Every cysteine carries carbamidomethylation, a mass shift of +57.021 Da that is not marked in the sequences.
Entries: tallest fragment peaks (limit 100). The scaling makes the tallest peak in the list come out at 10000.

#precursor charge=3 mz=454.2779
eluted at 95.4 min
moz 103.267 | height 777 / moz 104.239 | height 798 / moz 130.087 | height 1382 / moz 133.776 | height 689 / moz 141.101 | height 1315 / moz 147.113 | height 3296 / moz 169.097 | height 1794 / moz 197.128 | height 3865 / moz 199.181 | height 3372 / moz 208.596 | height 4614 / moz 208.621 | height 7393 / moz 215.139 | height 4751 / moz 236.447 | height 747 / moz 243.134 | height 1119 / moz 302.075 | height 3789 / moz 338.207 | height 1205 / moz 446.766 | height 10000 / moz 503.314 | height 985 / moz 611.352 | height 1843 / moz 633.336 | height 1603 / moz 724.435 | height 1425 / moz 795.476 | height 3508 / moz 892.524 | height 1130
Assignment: ELLLPAIHDVIK, probability 0.99
Mods: none
Molecular formula: C64H109N15O17
Share of listed intensity explained: 58%
Bond coverage: 7 of 11
Organism: Liquorilactobacillus hordei
Residues whose order the peaks leave open: E1-L2, H8-I11
Ion assignments:
y1-NH3	130.087
int. PA-CO	141.101
y1	147.113
int. PA	169.097
a2	215.139
b2	243.134
b3-H2O	338.207
y8++	446.766
y9++	503.314
y5	611.352
int. PAIHDV	633.336
y6	724.435
y7	795.476
y8	892.524

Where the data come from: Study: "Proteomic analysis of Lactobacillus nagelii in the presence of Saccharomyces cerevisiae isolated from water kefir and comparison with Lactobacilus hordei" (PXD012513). Label-free proteomics of water kefir lactic acid bacteria (Lactobacillus nagelii and Lactobacillus hordei) grown alone or in co-culture with Saccharomyces cerevisiae, to predict metabolic exchange between bacteria and yeast. Cultures were grown in water kefir medium for 10 h in triplicate; this dataset holds a single-culture L. hordei run. Sample details: organism: Liquorilactobacillus hordei; strain: TMW 1.1822; material: whole culture cells; treatment: none (single culture); time: 10 hour; medium: water kefir medium. Proteins were subjected to digestion with trypsin. The peptide ions were fragmented by HCD; the mass spectrometer was Q Exactive HF.